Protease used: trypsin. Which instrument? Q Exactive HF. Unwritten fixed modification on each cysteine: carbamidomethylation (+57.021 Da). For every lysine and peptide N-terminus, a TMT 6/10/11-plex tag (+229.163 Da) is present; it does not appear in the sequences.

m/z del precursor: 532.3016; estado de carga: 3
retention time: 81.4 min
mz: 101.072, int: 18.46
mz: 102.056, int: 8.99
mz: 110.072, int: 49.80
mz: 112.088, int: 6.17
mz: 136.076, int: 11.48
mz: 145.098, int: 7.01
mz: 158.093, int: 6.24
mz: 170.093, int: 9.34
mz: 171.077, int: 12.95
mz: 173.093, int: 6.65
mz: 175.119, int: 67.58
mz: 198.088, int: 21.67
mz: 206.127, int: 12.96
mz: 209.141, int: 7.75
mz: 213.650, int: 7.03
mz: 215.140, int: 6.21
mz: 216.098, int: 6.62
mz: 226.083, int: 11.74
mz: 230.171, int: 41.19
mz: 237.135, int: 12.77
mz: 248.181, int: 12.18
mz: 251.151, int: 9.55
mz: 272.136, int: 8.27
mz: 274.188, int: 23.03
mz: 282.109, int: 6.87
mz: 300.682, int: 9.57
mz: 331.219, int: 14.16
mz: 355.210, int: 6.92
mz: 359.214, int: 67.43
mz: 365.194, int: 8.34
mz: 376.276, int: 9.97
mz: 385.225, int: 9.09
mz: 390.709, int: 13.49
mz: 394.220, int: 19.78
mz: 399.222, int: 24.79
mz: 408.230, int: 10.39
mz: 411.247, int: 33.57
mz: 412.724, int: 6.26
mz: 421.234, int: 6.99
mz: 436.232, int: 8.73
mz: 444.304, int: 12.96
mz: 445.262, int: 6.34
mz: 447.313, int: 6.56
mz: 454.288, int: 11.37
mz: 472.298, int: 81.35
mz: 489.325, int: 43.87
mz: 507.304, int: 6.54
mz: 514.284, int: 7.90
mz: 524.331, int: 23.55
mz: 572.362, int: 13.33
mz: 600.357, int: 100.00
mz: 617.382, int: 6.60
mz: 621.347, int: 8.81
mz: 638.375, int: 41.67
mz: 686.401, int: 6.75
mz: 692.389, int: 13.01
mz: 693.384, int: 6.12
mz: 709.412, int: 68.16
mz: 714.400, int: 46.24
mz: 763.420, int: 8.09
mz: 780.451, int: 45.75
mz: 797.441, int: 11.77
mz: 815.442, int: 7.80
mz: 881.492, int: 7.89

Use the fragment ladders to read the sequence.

The precursor m/z of 532.3016 at charge 3+ translates to a neutral mass of 1593.883 Da.

In the y series, reading runs from the C-terminus and begins at water plus a proton (19.018):
y1 175.119: +156.101 = R
y2 274.188: +99.069 = V
y3 411.247: +137.059 = H
y4 524.331: +113.084 = L/I
y5 638.375: +114.044 = N
y6 709.412: +71.037 = A
y7 780.451: +71.039 = A
y8 881.492: +101.041 = T
Step from the last y ion to MH+: 713.40 = an unread stretch

b ladder from the N-terminus, baseline proton = 1.007:
b1 359.214: +358.207 = E with the terminal +229.16
b2 472.298: +113.084 = L/I
b3 600.357: +128.059 = Q
b4 714.400: +114.043 = N
b5 815.442: +101.042 = T

It matches ELQNTAANLHVR, which is 1593.879 Da by calculation. Note that the steps do not separate L from I.

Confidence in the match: 99%
Ions assigned: 101.07 imm. Q, 102.06 imm. E, 110.07 imm. H, 112.09 imm. R-NH3, 145.10 internal-TA-CO, 158.09 y1-NH3, 173.09 internal-TA, 175.12 y1, 198.09 internal-NT-H2O, 206.13 y3^2, 209.14 internal-HV-CO, 216.10 internal-NT, 230.17 cleaved tag, 237.14 internal-HV, 251.15 internal-LH, 274.19 y2, 331.22 a1, 355.21 y6^2, 359.21 b1, 365.19 internal-NLH, 394.22 y3-NH3, 411.25 y3, 436.23 internal-ANLH, 444.30 a2, 454.29 b2-H2O, 472.30 b2, 507.30 y4-NH3, 524.33 y4, 572.36 a3, 600.36 b3, 621.35 y5-NH3, 638.38 y5, 686.40 a4, 692.39 y6-NH3, 709.41 y6, 714.40 b4, 763.42 y7-NH3, 780.45 y7, 797.44 b5-H2O, 815.44 b5, 881.49 y8